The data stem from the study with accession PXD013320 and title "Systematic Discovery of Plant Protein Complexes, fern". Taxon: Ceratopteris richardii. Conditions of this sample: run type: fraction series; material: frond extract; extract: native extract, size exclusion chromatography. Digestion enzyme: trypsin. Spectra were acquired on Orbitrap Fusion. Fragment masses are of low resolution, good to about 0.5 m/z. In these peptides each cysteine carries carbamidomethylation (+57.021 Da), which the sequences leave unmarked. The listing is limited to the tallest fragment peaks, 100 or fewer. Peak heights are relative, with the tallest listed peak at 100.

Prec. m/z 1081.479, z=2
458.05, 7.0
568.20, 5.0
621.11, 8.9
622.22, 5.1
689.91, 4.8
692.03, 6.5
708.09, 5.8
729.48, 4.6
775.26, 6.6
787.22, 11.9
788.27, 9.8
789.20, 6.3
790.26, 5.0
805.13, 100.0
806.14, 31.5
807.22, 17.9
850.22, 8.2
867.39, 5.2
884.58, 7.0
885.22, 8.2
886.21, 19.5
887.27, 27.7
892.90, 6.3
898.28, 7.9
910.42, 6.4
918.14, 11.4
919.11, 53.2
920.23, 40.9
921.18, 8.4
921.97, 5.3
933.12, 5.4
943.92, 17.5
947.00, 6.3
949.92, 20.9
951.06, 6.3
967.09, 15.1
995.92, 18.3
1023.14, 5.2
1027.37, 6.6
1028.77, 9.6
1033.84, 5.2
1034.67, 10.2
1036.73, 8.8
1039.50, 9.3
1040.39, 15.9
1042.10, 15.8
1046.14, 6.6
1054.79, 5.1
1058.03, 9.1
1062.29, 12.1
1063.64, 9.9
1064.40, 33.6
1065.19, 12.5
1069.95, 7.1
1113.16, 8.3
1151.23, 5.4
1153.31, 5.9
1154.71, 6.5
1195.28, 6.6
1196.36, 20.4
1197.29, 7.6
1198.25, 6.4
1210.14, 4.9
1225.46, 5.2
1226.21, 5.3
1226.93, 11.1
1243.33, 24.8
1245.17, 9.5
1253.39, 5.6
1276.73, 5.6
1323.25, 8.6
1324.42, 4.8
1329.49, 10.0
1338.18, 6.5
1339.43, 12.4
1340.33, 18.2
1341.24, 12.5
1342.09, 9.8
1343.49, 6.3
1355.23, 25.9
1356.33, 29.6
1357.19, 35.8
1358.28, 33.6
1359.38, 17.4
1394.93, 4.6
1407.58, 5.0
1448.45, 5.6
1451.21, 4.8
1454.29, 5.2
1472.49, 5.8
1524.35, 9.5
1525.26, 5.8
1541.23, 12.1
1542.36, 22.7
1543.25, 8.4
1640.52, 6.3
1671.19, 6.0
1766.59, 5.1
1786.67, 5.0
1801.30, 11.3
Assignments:
- y7, 708.09
- y8 +P, 805.13
- y9 +N, 919.11
- y11 +IY, 1195.28
- y12 +C, 1355.23
- b7, 967.09
- b9 +IY, 1243.33
- b10 +N, 1357.19
- b11 +P, 1454.29
- y15-H2O, 1766.59
- b7-NH3, 949.92
- b8-H2O, 1062.29
- b9-NH3, 1226.21
- b10-H2O, 1339.43
- b10-NH3, 1340.33
- y6 or b5, 621.11
- b12-NH3 or y13-NH3, 1524.35
- y13 or b12, 1541.23
- y8 isotope, 806.14
- b7-NH3 isotope, 951.06
- b10-NH3 isotope, 1341.24
- b10 isotope, 1358.28
First choice: YLTNEWCIYNPSSGDQSK, firm, 99%
Calculated mass: 2160.9422 Da | Share of listed intensity explained: 38% | Bonds covered: 5 of 17 | Source protein: glucan endo-1,3-beta-D-glucosidase (KP509_02G079400, A0A8T2VEN8) | Organism: Ceratopteris richardii